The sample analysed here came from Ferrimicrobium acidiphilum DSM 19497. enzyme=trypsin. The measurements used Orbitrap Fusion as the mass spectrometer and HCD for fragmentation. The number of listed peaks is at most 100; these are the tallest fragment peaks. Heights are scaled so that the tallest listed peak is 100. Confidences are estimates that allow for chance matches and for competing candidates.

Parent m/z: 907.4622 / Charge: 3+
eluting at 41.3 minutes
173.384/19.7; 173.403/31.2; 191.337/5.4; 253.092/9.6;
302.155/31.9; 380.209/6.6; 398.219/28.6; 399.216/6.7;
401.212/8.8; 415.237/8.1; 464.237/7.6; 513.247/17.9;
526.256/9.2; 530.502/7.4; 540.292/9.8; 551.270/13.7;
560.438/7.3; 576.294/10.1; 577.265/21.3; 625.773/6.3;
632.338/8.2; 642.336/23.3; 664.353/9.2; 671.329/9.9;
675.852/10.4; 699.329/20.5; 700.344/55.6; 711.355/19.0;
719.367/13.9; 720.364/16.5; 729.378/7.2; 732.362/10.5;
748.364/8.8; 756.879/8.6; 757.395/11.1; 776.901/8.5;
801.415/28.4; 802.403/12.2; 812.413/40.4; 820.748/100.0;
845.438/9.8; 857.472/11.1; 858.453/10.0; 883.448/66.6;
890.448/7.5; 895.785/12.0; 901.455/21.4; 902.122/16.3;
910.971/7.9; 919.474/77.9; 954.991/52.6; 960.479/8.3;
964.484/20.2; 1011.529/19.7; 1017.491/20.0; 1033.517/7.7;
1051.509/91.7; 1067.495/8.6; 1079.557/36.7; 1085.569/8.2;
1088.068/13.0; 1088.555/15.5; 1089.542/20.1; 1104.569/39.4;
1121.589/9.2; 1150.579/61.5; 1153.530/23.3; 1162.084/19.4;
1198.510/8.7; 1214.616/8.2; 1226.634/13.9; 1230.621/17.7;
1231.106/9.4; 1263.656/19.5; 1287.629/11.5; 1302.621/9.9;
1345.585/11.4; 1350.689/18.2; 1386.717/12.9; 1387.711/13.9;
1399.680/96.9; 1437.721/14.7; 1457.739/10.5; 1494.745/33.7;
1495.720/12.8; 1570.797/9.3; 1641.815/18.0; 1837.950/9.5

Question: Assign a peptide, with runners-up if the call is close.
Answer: FLHDWLAPVFGSSLVSYHLSSTEK
Est. probability: 99%

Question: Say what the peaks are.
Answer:
* 253.092 = HD internal
* 380.209 = b3-H2O+
* 398.219 = b3+
* 401.212 = y7++
* 415.237 = APVF internal
* 464.237 = y4+
* 513.247 = b4+
* 526.256 = y9++
* 540.292 = b9++
* 551.270 = y5+
* 632.338 = y11++
* 642.336 = b11++
* 664.353 = y6+
* 671.329 = a5+
* 675.852 = y12++
* 699.329 = b5+
* 719.367 = y13++
* 720.364 = b13-H2O++
* 729.378 = b13++
* 776.901 = b14-H2O++
* 801.415 = y7+
* 812.413 = b6+
* 820.748 = y22+++
* 883.448 = b7+
* 901.455 = parent-H2O+++
* 910.971 = y17-NH3++
* 919.474 = y17++
* 954.991 = y18++
* 960.479 = b17++
* 964.484 = y8+
* 1011.529 = y19++
* 1051.509 = y9+
* 1079.557 = b9+
* 1085.569 = b19++
* 1104.569 = y20++
* 1150.579 = y10+
* 1162.084 = y21++
* 1226.634 = b10+
* 1230.621 = y22++
* 1263.656 = y11+
* 1287.629 = b23++
* 1350.689 = y12+
* 1437.721 = y13+
* 1457.739 = b13+
* 1494.745 = y14+
* 1570.797 = b14+
* 1641.815 = y15+
* 1837.950 = y17+